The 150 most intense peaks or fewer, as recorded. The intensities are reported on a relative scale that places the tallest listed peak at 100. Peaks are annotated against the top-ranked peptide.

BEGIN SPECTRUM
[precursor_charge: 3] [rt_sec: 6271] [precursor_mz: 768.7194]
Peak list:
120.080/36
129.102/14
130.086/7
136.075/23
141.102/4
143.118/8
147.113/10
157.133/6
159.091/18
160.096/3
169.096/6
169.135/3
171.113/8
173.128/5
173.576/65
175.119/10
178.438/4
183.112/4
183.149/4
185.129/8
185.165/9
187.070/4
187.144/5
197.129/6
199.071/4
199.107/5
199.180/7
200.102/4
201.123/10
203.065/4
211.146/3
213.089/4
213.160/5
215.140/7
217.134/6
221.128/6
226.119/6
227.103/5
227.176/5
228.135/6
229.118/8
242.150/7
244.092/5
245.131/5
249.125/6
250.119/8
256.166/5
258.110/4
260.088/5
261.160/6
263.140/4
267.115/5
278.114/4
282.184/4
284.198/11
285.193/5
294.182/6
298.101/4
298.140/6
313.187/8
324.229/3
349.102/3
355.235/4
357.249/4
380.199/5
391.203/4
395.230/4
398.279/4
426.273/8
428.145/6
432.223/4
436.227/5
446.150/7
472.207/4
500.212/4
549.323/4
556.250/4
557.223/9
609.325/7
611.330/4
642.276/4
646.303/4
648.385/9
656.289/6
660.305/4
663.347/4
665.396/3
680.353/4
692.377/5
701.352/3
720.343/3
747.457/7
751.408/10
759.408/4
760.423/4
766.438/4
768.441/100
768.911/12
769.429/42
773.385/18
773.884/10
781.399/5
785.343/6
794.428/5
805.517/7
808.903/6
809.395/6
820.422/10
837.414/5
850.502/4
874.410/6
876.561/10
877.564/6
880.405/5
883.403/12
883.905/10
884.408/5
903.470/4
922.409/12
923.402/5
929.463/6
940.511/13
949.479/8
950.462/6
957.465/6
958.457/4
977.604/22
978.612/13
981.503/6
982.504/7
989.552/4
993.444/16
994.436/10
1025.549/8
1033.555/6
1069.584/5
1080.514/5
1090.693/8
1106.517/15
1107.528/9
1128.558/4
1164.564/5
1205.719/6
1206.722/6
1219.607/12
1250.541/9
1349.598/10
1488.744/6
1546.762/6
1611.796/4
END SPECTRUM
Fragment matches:
120.080  Imm-F
129.102  y1-H2O
130.086  y1-NH3
143.118  a2
147.113  y1
171.113  b2
226.119  int. AGP
256.166  int. IAA
284.198  b3
355.235  b4
398.279  a5
426.273  b5
557.223  y5
656.289  y6
751.408  b16-H2O++
760.423  b16++
773.385  y15++
773.884  y15++ isotope
785.343  y7
808.903  y16++
874.410  y17-H2O++
883.403  y17++
883.905  y17++ isotope
884.408  y17++ 2nd isotope
993.444  y9
1106.517  y10
1107.528  y10 isotope
1219.607  y11
1488.744  y14
First choice: GLIAAIC[Methylthio]AGPTALLAHEVGFGC[Methylthio]K - very high, 99%
Theoretical neutral mass: 2303.1299 Da; Error: +2.8 ppm; Explained intensity: 23%; Bonds covered: 15 of 22; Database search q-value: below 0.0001; From protein: Parkinson disease protein 7 homolog (Park7, Q99LX0); Species: Mus musculus; Order not shown by the fragments: G1-L2, P10-A12, A15-H16, G19-C22

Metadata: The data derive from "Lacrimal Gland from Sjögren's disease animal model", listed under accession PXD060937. Sample from Mus musculus. Sample conditions: material: lacrimal gland; strain: NOR/LtJ (NOD-derived); health: Sjögren's disease model (dry eye); time: 38 weeks of age; extract: urea lysate, S-Trap tryptic digest. The enzyme used for digestion was trypsin. Fragmentation was carried out by HCD, with Orbitrap Fusion ETD as the instrument.